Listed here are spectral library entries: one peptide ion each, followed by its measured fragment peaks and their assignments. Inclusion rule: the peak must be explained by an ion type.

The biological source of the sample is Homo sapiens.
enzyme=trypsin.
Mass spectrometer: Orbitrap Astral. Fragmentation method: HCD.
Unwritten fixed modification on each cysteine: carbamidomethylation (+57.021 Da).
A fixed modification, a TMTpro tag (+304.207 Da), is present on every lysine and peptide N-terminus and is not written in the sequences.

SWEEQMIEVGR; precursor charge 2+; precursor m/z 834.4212
158.093	268	y1-NH3
159.091	346	Imm-W
175.118	391	y1
215.113	303	y2-NH3
331.207	999	y3
392.248	473	b1
573.331	473	y5
704.371	888	y6
707.367	656	b3
815.409	440	y7-NH3
825.416	605	parent-H2O^2
961.472	639	y8
1095.505	380	b6
1276.596	300	y10
1476.686	297	b10-NH3
Assignment confidence: 99%